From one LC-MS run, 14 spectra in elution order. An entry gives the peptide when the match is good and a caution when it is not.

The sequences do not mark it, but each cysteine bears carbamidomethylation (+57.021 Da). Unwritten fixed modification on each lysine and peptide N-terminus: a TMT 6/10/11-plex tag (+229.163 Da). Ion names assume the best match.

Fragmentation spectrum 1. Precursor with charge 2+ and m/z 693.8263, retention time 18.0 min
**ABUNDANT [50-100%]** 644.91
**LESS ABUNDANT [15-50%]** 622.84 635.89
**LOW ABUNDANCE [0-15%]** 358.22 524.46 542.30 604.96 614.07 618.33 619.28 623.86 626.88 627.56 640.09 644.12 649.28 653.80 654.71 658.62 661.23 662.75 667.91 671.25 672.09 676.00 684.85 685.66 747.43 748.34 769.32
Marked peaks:
618.33: y6
747.43: y7
542.30: b3-H3PO4
671.25: b4-H3PO4
644.91: p-H3PO4²⁺
684.85: p-H2O²⁺
619.28: y6 M+1
672.09: b4-H3PO4 M+1
748.34: y7 M+1
Likeliest peptide: QTT(ph)EPASSTR [0.60]; alternatively QT(ph)TEPASSTR [0.30]
Too few site-determining ions to place the modification firmly.
Taxon: Mus musculus

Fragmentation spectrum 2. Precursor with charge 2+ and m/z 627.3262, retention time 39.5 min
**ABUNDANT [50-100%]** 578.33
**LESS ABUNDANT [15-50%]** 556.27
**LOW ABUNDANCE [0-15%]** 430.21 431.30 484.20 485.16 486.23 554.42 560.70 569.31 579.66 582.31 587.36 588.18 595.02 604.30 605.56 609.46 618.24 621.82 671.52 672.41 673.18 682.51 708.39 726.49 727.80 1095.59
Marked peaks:
430.21: y4
556.27: b3
726.49: b5-H3PO4
578.33: p-H3PO4²⁺
618.24: p-H2O²⁺
431.30: y4 M+1
Likeliest peptide: VVQTS(ph)PSAR [0.80]; alternatively VVQT(ph)SPSAR [0.05]
Too few site-determining ions to place the modification firmly.
Taxon: Mus musculus

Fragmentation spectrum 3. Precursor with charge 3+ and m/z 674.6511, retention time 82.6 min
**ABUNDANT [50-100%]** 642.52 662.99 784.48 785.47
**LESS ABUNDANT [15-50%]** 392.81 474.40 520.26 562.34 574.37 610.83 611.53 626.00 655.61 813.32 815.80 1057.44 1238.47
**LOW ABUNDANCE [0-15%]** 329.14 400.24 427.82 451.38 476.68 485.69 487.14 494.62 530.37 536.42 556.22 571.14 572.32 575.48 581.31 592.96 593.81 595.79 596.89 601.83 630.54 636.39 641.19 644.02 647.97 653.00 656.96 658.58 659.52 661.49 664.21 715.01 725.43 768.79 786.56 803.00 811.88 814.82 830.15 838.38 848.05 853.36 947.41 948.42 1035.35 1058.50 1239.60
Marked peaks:
329.14: y3
400.24: y4
487.14: y5
574.37: y6
784.48: y8
392.81: y8²⁺
947.41: y9
474.40: y9²⁺
853.36: y17²⁺
1238.47: b10
811.88: b14²⁺
556.22: y6-H2O
595.79: y12-H3PO4²⁺
1057.44: b9-H2O
571.14: b10-H3PO4²⁺
610.83: b10-H2O²⁺
803.00: b14-H2O²⁺
838.38: b15-H2O²⁺
562.34: a4
575.48: y6 M+1
785.47: y8 M+1
948.42: y9 M+1
1058.50: b9-H2O M+1
1239.60: b10 M+1
Likeliest peptide: SSSVGSS(ph)SSYPISSAGPR [0.25]; alternatively SSSVGS(ph)SSSYPISSAGPR [0.25]; alternatively SSS(ph)VGSSSSYPISSAGPR [0.20]; alternatively SS(ph)SVGSSSSYPISSAGPR [0.15]
Too few site-determining ions to place the modification firmly.
Taxon: Mus musculus

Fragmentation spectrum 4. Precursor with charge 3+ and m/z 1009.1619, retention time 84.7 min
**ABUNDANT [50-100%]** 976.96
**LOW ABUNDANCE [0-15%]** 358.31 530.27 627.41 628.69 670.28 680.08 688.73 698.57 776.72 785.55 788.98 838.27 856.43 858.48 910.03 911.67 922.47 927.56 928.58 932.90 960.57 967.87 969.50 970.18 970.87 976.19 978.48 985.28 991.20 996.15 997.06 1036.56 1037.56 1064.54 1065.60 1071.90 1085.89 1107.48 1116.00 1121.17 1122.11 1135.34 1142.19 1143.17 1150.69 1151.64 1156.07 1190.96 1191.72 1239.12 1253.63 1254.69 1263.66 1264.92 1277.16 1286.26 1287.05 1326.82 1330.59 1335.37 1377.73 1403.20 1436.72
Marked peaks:
627.41: y6
698.57: y7
785.55: y8
856.43: y9
927.56: y10
1064.54: y11
1263.66: y13
358.31: b1
670.28: b4
969.50: b7
1085.89: b18²⁺
776.72: b13-H3PO4²⁺
1036.56: b18-H3PO4²⁺
1116.00: b20-H3PO4²⁺
976.96: p-H3PO4³⁺
928.58: y10 M+1
1065.60: y11 M+1
Likeliest peptide: QPSQPTTS(ph)QSLGQLQAHAASAPGSNPR [0.45]; alternatively QPSQPTTSQS(ph)LGQLQAHAASAPGSNPR [0.40]; alternatively QPSQPTT(ph)SQSLGQLQAHAASAPGSNPR [0.05]; alternatively QPSQPT(ph)TSQSLGQLQAHAASAPGSNPR [0.05]
Too few site-determining ions to place the modification firmly.

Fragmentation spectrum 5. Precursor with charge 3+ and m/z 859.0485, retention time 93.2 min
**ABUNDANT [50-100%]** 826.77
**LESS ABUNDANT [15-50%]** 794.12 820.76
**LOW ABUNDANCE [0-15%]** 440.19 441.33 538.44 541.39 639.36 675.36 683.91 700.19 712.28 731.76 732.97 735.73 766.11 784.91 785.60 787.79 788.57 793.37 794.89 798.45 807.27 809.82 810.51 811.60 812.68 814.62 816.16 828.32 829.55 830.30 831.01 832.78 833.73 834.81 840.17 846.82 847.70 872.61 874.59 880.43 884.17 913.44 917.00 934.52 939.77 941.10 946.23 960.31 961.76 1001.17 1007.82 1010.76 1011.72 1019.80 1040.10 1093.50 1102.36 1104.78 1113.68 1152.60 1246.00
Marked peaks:
675.36: b10²⁺
731.76: b11²⁺
440.19: y4-H3PO4
794.12: y7-NH3
814.62: y8-H3PO4
1010.76: b17-H2O²⁺
826.77: p-H3PO4³⁺
Likeliest peptide: EAGLSQS(ph)HDDLSNTTATPS(ph)VR [0.30]; alternatively EAGLS(ph)QSHDDLSNTTATPS(ph)VR [0.20]; alternatively EAGLSQS(ph)HDDLSNTTAT(ph)PSVR [0.20]; alternatively EAGLS(ph)QSHDDLSNTTAT(ph)PSVR [0.15]
Too few site-determining ions to place the modification firmly.

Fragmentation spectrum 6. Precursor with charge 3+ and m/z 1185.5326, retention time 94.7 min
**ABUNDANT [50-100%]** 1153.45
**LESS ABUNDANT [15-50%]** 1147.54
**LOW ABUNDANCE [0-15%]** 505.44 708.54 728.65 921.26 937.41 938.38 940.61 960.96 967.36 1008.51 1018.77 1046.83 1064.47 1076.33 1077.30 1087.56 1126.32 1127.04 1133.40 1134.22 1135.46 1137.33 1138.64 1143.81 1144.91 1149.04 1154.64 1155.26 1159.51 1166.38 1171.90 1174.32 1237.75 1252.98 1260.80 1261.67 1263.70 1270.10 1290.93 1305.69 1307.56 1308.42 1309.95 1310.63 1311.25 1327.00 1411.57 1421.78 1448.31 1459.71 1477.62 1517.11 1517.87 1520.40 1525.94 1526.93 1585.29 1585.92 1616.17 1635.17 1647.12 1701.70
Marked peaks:
505.44: y5
1305.69: y12
1018.77: y16²⁺
1309.95: y21²⁺
937.41: b6
Likeliest peptide: EYVSNDATQS(ph)DDEEKLQSQQTDTDGGR [0.80]; alternatively EYVSNDAT(ph)QSDDEEKLQSQQTDTDGGR [0.10]
Too few site-determining ions to place the modification firmly.
Taxon: Mus musculus

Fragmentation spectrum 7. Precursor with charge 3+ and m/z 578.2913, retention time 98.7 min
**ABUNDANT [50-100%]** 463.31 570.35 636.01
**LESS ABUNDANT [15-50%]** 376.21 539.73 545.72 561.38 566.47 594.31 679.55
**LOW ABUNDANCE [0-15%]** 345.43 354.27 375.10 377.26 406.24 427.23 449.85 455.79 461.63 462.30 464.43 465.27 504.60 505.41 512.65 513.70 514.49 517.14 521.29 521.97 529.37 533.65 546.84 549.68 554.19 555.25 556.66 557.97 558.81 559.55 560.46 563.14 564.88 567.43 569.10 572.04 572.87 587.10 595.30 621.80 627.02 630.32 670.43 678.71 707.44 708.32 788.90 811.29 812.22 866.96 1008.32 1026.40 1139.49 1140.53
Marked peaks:
376.21: y1
463.31: y2
594.31: y3
707.44: y4
354.27: y4²⁺
811.29: b5
406.24: b5²⁺
449.85: b6²⁺
1026.40: b7
513.70: b7²⁺
1139.49: b8
570.35: b8²⁺
636.01: b9²⁺
679.55: b10²⁺
563.14: b3-H2O
521.29: b8-H3PO4²⁺
561.38: b8-H2O²⁺
587.10: b9-H3PO4²⁺
630.32: b10-H3PO4²⁺
670.43: b10-H2O²⁺
545.72: p-H3PO4³⁺
377.26: y1 M+1
464.43: y2 M+1
595.30: y3 M+1
708.32: y4 M+1
812.22: b5 M+1
1140.53: b8 M+1
Likeliest peptide: S(ph)PSTESQLMSK [0.75]; alternatively SPS(ph)TESQLMSK [0.15]; alternatively SPST(ph)ESQLMSK [0.10]
Too few site-determining ions to place the modification firmly.
Taxon: Mus musculus

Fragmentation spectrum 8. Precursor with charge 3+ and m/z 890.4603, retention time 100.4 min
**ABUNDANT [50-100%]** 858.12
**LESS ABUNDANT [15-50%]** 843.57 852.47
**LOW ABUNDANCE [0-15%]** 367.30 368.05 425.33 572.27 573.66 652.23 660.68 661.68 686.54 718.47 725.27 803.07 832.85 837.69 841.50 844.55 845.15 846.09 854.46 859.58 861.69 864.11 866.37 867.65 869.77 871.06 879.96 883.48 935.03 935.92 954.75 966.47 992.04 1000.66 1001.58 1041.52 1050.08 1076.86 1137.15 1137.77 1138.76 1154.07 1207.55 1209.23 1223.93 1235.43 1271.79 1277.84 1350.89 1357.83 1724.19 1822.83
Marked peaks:
367.30: y2²⁺
660.68: y7²⁺
572.27: b4
854.46: b7
859.58: y11-H3PO4²⁺
1000.66: y14-H3PO4²⁺
858.12: p-H3PO4³⁺
Likeliest peptide: GGIDNPAIT(ph)SDQEVDDKK [0.50]; alternatively GGIDNPAITS(ph)DQEVDDKK [0.45]
Too few site-determining ions to place the modification firmly.
Taxon: Mus musculus

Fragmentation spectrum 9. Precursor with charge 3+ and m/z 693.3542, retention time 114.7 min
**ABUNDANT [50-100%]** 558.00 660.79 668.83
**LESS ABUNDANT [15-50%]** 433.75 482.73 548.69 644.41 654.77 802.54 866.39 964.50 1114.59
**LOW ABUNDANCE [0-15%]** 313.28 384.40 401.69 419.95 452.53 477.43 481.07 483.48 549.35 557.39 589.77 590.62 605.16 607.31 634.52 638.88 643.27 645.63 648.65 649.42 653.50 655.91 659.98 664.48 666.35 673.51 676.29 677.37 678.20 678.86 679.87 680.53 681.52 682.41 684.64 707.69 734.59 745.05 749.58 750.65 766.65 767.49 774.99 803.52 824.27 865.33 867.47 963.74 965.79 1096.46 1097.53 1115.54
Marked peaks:
634.52: y6
802.54: y8
1114.59: y11
558.00: y11²⁺
607.31: y12²⁺
664.48: y13²⁺
749.58: y15²⁺
865.33: b6
964.50: b7
653.50: b5-H3PO4
767.49: b6-H3PO4
866.39: b7-H3PO4
482.73: b7²⁺ or b8-H3PO4²⁺
660.79: p-H3PO4³⁺
803.52: y8 M+1
867.47: b7-H3PO4 M+1
1115.54: y11 M+1
Likeliest peptide: S(ph)PSLGNVPNTPASTISAR [0.75]; alternatively SPS(ph)LGNVPNTPASTISAR [0.10]
Too few site-determining ions to place the modification firmly.
Taxon: Mus musculus

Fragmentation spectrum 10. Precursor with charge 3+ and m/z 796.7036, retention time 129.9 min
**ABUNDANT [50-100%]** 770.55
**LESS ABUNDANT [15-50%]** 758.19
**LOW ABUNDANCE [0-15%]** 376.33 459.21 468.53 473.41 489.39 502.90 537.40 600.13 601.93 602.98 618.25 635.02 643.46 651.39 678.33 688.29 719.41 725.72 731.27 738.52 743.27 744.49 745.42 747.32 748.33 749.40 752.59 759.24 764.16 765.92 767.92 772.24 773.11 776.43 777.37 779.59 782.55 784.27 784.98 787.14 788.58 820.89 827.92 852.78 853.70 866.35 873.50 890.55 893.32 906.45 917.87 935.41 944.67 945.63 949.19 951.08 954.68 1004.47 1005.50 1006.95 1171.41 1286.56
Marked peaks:
376.33: y1
489.39: y2
618.25: y3
747.32: y4
1004.47: y6
502.90: y6²⁺
678.33: y9²⁺
779.59: b5
866.35: b6
1006.95: b15²⁺
537.40: y7-H3PO4²⁺
935.41: b7-H3PO4
468.53: b7-H3PO4²⁺
1286.56: b10-H3PO4
772.24: b12-H3PO4²⁺
764.16: p-H3PO4³⁺
748.33: y4 M+1
1005.50: y6 M+1
Likeliest peptide: LDHALSS(ph)PSS(ph)PCEEIK [0.85]; alternatively LDHALS(ph)SPSS(ph)PCEEIK [0.05]; alternatively LDHALSS(ph)PS(ph)SPCEEIK [0.05]
Too few site-determining ions to place the modification firmly.
Chemical formula: C90[13C]8H162N22[15N]2O38P2S | Calculated mass: 2387.0887 Da | Taxon: Mus musculus | Stretches of unproven order: L1-L5, P8-S10, P11-C12

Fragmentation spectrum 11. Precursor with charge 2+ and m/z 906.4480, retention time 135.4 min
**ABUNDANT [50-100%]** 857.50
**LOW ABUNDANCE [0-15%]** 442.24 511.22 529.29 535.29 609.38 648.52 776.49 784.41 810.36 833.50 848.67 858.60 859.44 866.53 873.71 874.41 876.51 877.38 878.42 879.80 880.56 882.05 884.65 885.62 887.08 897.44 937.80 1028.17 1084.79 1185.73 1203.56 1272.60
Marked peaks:
442.24: y4
833.50: b6
1203.56: b10
511.22: y5-H3PO4
810.36: y8-H3PO4
1272.60: b11-H3PO4
857.50: p-H3PO4²⁺
897.44: p-H2O²⁺
Likeliest peptide: AFSIQGAPSDS(ph)GPLR [0.90]; alternatively AFSIQGAPS(ph)DSGPLR [0.10]
Too few site-determining ions to place the modification firmly.
Chemical formula: C73[13C]4H124N20[15N]O27P | Calculated mass: 1810.8818 Da | Stretches of unproven order: A1-G6, A7-D10, G12-R15

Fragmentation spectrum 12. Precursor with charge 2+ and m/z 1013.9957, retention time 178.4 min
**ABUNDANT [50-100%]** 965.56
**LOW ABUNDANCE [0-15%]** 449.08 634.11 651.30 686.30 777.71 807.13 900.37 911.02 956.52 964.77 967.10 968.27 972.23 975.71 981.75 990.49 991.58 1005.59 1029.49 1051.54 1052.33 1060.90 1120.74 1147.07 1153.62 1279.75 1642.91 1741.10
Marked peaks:
651.30: y5
Likeliest peptide: YLGQGLQYGS(ph)FTDLR [0.30]; alternatively YLGQGLQY(ph)GSFTDLR [0.25]
Too few site-determining ions to place the modification firmly.

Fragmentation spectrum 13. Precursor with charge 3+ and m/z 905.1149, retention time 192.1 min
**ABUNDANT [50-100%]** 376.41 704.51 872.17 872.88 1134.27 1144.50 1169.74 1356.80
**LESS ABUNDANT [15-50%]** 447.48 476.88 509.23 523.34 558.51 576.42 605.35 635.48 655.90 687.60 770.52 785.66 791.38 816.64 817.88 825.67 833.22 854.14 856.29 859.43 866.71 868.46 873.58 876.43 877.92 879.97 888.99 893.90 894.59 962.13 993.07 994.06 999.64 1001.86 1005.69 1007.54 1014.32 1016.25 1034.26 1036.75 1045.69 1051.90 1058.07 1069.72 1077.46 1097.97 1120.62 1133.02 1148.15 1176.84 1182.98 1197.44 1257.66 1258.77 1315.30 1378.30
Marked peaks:
376.41: y1
447.48: y2
576.42: y3
704.51: y4
785.66: y11²⁺
859.43: b5
1045.69: b6
1144.50: b7
1257.66: b8
1356.80: b9
1005.69: b14²⁺
1069.72: b15²⁺
1134.27: b16²⁺
1169.74: b17²⁺
558.51: y3-H2O
1120.62: b17-H3PO4²⁺
872.17: p-H3PO4³⁺
1258.77: b8 M+1
Likeliest peptide: ELEEEWVIVS(ph)DEEIQEAK [0.99]
Chemical formula: C111[13C]8H188N23[15N]2O44P | Calculated mass: 2712.3189 Da | Taxon: Mus musculus | Stretches of unproven order: E1-E5, S10-I14

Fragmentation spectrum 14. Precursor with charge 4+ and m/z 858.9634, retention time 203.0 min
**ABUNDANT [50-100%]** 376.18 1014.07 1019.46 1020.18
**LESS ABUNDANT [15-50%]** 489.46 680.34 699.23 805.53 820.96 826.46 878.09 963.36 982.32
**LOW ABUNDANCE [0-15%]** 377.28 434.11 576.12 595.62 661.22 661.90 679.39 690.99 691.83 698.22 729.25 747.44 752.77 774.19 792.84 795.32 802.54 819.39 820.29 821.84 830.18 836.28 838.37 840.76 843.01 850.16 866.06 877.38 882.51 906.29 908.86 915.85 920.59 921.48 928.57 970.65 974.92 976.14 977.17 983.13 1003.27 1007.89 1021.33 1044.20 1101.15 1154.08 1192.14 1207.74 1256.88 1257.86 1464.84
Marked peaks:
376.18: y1
489.46: y2
576.12: y3
820.29: y5
921.48: y6
840.76: y13²⁺
661.22: b7²⁺
747.44: b9²⁺
820.96: b10²⁺
877.38: b11²⁺
906.29: b12²⁺
963.36: b13²⁺
1019.46: b14²⁺
1256.88: b18²⁺
434.11: b4-H3PO4²⁺
698.22: y10²⁺ or b9-H3PO4²⁺
970.65: y15²⁺ or b14-H3PO4²⁺
377.28: y1 M+1
Likeliest peptide: LPKS(ph)PPYTAFLGNLPYDVTEDSIK [0.60]; alternatively LPKSPPY(ph)TAFLGNLPYDVTEDSIK [0.35]
Too few site-determining ions to place the modification firmly.
Taxon: Mus musculus

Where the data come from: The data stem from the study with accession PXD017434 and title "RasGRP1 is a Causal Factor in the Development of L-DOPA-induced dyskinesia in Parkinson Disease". The material is from Mus musculus. Sample details: material: striatum; treatment: L-DOPA; extract: phosphopeptide enrichment (Fe-NTA). The digesting enzyme was trypsin. The spectra come from Orbitrap Fusion, and fragmentation was by CID. MS2 resolution: low (0.5 m/z tolerance).